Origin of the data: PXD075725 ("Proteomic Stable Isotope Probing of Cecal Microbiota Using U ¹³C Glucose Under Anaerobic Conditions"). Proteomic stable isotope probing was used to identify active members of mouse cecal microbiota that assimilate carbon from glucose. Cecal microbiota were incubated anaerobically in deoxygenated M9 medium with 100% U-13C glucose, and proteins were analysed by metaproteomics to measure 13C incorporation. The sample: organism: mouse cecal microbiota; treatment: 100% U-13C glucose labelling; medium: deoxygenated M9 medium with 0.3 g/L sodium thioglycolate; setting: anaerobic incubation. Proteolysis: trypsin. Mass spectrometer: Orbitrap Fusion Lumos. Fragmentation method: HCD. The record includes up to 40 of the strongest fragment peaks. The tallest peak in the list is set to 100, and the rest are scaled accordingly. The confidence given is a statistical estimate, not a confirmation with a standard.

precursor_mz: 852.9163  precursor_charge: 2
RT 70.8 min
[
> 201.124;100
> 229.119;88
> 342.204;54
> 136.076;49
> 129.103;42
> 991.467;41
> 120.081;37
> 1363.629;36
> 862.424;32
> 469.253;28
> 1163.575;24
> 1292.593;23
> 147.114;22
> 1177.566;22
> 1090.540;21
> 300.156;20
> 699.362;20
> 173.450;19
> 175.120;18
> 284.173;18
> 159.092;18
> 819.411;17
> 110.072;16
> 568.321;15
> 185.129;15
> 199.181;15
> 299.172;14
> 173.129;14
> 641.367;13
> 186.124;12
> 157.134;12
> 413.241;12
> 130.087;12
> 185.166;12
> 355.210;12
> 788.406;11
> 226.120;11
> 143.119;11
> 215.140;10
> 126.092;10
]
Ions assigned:
110.072 → immonium H
129.103 → y1-18
130.087 → y1-17
136.076 → immonium Y
147.114 → y1
157.134 → internal-IA-28
185.129 → internal-IA
201.124 → a2
229.119 → b2
284.173 → y2
300.156 → internal-IAD
342.204 → b3
355.210 → y3
413.241 → b4
469.253 → y4
568.321 → y5
699.362 → y6
862.424 → y7
991.467 → y8
1090.540 → y9
1177.566 → y10
1292.593 → y11
1363.629 → y12
Peptide candidates:
- DLIADSVEYMVNAHK [likely, 75%]
- DIIADSVEYMVNAHK [long shot, 25%]
Precursor neutral mass: 1703.818 Da